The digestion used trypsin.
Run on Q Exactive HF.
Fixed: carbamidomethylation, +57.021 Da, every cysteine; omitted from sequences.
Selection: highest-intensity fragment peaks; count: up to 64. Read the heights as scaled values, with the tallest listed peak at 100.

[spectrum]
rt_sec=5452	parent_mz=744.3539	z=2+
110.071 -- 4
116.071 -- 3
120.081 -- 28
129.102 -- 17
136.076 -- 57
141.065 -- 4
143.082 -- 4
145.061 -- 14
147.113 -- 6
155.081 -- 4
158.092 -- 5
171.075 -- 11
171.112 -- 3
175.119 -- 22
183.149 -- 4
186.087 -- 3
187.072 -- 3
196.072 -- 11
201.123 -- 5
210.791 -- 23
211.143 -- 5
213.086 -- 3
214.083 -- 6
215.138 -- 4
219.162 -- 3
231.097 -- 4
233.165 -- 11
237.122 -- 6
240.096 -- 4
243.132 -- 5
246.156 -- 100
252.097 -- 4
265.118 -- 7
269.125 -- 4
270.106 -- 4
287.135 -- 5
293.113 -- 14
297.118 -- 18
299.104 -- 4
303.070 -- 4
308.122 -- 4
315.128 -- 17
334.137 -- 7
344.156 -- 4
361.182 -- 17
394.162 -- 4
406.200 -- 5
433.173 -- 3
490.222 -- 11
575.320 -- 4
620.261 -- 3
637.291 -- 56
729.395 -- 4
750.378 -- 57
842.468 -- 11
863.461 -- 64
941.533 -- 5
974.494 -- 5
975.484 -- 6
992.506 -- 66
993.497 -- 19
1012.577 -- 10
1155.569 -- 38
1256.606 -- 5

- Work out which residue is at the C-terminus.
  R, arginine.

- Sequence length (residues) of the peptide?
  It has 13 residues.

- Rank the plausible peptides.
  GSSTYELIFEDAR, 0.99

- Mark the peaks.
  175.119 = y1, 246.156 = y2, 361.182 = y3, 490.222 = y4, 637.291 = y5, 750.378 = y6, 863.461 = y7, 992.506 = y8, 1155.569 = y9, 1256.606 = y10, 145.061 = b2, 158.092 = y1-NH3, 344.156 = y3-NH3, 620.261 = y5-NH3, 974.494 = y8-H2O, 975.484 = y8-NH3, 214.083 = b3-H2O, 315.128 = b4-H2O, 187.072 = internal DA, 215.138 = internal EL-CO, 237.122 = internal TY-CO, 243.132 = internal EL, 265.118 = internal TY, 293.113 = internal YE, 394.162 = internal TYE, 406.200 = internal YEL, 120.081 = Imm-F, 136.076 = Imm-Y

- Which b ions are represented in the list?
  b2.

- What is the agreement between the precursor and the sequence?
  With a calculated m/z of 744.3543, the error comes to -0.5 ppm.

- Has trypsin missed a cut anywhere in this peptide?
  Missed sites: 0.

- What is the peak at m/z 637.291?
  At m/z 637.291 the ion is y5, which denotes the last 5 residues (FEDAR), charge 1+.